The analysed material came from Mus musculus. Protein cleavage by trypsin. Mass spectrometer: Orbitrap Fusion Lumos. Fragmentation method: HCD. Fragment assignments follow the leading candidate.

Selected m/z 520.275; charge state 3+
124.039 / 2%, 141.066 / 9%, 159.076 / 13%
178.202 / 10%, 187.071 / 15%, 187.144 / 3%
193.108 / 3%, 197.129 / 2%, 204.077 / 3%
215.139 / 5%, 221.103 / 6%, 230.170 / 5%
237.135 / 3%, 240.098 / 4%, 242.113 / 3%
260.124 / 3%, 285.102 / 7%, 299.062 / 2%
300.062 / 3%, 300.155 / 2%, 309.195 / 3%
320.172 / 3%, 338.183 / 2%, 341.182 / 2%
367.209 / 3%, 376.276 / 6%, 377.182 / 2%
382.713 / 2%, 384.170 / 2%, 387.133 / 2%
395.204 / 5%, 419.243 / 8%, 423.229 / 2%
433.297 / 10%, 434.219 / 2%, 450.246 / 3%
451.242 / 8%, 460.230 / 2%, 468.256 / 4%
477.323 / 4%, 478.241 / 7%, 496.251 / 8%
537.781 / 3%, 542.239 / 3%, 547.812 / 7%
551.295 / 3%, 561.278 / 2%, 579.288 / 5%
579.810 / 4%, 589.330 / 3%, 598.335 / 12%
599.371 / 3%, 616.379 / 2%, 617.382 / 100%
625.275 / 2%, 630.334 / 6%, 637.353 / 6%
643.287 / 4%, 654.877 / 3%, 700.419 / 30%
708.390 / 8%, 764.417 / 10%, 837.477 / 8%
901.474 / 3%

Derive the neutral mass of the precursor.
Taking the proton mass 1.00728 off the m/z and then multiplying by 3 gives 1557.803 Da.

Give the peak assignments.
a(2) 159.076 | b(2) 187.071 | int. IT-CO 187.144 | int. IT-H2O 197.129 | int. IT 215.139 | cleaved tag 230.170 | int. VH 237.135 | int. PSG 242.113 | int. TGT 260.124 | int. HM(ox) 285.102 | b(3) 300.155 | y(4)++ 309.195 | int. TVH-H2O 320.172 | int. TVH 338.183 | y(1) 376.276 | y(5)++ 382.713 | int. VHM(ox) 384.170 | int. GTVH 395.204 | y(6)-CH4SO++ 419.243 | y(2) 433.297 | y(6)++ 451.242 | y(9)-CH4SO++ 547.812 | y(8)++ 551.295 | y(9)++ 579.810 | y(10)-CH4SO++ 598.335 | y(4)-H2O 599.371 | y(4) 617.382 | y(10)++ 630.334 | y(5)-CH4SO 700.419 | y(5) 764.417 | y(6)-CH4SO 837.477 | y(6) 901.474

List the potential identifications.
* GEITGTVHM(ox)PSGK(tmt): secure

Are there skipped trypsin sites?
No missed cleavages.